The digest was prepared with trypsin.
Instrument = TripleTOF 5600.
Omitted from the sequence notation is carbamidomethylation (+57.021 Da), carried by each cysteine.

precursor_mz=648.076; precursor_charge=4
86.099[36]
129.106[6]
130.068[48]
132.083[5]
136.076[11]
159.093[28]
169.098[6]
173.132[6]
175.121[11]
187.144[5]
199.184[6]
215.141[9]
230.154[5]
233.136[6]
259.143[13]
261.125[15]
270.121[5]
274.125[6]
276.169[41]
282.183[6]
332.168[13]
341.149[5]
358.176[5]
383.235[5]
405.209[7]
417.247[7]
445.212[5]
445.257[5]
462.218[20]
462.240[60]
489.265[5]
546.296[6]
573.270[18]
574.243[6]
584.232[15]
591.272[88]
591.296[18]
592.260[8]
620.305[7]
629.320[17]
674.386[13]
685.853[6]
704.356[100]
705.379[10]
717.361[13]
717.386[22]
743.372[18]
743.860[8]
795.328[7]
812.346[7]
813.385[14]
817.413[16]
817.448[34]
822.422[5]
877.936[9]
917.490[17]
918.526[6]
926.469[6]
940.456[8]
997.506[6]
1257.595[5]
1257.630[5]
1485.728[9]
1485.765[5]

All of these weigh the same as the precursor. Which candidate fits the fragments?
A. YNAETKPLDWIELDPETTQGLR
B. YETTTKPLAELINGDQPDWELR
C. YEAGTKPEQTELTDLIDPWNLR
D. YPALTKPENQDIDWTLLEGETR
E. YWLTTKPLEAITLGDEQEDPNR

Choice D (YPALTKPENQDIDWTLLEGETR). Matched ions (b and y): 2 for A, 3 for B, 1 for C, 14 for D and 1 for E.

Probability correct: 0.99
Marked peaks:
86.099 imm L/I
136.076 imm Y
159.093 imm W
169.098 int. PA
175.121 y1
187.144 int. LT-CO
215.141 int. LT
259.143 y2-NH3
261.125 b2
276.169 y2
282.183 int. PAL
332.168 b3
341.149 int. PEN
405.209 y3
445.212 y4-NH3
462.240 y4
546.296 b5
573.270 y5-H2O
574.243 y5-NH3
584.232 int. PENQD
591.272 y5
620.305 b11-H2O²⁺
629.320 b11²⁺
674.386 b6
685.853 b12²⁺
704.356 y6
743.372 b13²⁺
817.448 y7
877.936 b15-H2O²⁺
997.506 b9-NH3
1257.595 b11
1485.728 b13